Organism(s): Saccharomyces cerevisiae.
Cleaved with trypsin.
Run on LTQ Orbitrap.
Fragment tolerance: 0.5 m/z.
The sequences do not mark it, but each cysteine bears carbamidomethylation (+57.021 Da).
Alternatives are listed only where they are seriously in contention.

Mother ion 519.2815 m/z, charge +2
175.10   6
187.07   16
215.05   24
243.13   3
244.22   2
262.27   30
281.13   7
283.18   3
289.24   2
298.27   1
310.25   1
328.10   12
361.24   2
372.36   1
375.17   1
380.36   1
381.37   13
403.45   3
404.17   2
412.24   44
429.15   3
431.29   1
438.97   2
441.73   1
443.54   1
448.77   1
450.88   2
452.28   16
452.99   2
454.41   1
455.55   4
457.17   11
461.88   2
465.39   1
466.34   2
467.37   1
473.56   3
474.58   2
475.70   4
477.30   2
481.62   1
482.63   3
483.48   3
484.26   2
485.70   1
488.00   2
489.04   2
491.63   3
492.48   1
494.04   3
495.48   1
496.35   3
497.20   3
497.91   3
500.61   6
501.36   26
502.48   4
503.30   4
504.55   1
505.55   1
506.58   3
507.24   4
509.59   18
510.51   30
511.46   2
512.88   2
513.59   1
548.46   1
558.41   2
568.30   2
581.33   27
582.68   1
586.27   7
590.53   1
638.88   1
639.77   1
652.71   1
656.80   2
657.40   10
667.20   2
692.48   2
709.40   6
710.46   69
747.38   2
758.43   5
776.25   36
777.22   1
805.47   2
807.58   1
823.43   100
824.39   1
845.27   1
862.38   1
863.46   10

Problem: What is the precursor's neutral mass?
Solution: (m/z − 1.00728) × 2 = 1036.548 Da.

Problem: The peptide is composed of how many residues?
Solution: 9 residues.

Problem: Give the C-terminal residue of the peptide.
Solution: Arginine, written R.

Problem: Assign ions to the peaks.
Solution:
381.37,y3 +LSR(+6)
452.28,y4 +A
581.33,y5 +E
710.46,y6 +E
823.43,y7 +I
412.24,y7(2+)
215.05,b2 +DV
328.10,b3 +I
457.17,b4 +E
586.27,b5 +E
657.40,b6 +A
187.07,a2
510.51,prec-H2O(2+)
824.39,y7 M+1

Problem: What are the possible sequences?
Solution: DVIEEALSR(+6), 0.99

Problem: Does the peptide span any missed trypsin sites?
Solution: The peptide contains none.

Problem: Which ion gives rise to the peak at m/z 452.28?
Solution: m/z 452.28 is labelled y4, which refers to the last 4 residues (ALSR), charge 1+.

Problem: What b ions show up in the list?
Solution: b2, b3, b4, b5 and b6.